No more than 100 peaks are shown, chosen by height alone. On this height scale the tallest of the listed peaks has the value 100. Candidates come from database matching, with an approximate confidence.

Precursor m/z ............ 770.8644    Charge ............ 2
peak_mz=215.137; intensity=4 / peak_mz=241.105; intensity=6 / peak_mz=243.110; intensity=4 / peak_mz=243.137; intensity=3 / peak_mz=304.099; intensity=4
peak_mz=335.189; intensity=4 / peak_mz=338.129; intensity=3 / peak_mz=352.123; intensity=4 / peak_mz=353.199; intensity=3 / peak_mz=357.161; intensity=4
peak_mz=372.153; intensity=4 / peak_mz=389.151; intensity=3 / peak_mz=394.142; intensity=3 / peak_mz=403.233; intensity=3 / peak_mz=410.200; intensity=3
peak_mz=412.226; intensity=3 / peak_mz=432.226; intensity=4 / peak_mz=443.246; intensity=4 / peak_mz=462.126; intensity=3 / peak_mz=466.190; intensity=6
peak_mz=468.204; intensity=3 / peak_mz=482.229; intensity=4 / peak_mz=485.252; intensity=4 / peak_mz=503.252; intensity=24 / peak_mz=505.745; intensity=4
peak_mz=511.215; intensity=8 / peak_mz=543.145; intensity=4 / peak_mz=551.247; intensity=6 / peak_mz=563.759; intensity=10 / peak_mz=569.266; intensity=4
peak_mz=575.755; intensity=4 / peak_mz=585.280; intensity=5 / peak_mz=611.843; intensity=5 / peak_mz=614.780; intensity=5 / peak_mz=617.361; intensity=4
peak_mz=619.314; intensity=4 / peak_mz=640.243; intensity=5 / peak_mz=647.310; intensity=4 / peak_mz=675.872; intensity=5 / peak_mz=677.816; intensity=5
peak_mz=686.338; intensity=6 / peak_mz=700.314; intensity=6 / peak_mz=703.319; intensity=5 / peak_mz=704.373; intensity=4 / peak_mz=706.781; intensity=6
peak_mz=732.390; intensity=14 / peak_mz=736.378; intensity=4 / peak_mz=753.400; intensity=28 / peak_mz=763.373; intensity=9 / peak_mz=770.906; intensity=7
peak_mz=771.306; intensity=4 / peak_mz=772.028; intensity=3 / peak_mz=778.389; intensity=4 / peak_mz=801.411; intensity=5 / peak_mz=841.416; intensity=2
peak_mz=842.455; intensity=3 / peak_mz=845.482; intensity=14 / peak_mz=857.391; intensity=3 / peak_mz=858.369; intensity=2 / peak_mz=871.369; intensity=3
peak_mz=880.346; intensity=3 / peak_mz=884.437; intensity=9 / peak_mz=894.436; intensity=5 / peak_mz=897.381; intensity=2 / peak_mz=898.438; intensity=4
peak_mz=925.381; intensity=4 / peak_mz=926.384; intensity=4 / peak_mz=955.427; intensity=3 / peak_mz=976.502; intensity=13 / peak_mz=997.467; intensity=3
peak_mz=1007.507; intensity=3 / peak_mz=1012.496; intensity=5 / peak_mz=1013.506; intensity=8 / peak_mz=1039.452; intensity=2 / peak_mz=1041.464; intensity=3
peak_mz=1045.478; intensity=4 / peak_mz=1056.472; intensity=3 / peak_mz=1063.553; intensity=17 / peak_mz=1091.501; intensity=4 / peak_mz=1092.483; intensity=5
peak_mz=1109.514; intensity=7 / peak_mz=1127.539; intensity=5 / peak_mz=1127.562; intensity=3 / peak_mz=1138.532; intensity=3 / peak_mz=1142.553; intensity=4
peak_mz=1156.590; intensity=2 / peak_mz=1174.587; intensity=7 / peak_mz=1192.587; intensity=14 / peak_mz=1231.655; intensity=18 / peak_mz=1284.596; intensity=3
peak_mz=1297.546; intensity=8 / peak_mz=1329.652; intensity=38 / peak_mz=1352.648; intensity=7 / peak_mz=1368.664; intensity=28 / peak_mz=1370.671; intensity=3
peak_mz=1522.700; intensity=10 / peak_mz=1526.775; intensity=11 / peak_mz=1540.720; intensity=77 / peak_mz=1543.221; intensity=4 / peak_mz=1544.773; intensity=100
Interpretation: GDLENQMHIAEQR
Estimated probability: 0.99
Modified residues: none; Chemical formula: C62H101N21O23S; Calculated mass: 1539.7100 Da; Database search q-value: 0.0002; From protein: E3 ubiquitin-protein ligase ARIH2 (Arih2, Q9Z1K6); Protein positions: 469-481; Organism: Mus musculus; Order not fixed by the main ion series: G1-D2, L3-N5, E11-R13
Assignments:
503.252 y4
511.215 b5-H2O
736.378 y6-NH3
753.400 y6
884.437 y7
897.381 a8
925.381 b8
926.384 b8 isotope
1012.496 y8
1091.501 b10-H2O
1092.483 b10-NH3
1109.514 b10
1368.664 y11
1540.720 parent

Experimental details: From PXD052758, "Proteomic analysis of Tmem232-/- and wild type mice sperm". organism=Mus musculus. Sample conditions: material: sperm from caudal epididymis; time: 8 weeks old; multiplexed genotypes: Tmem232 knockout and wild type. Cleaved with trypsin. Mass spectrometer used: timsTOF Pro. The software merged each recognised isotope cluster into one peak at charge 1.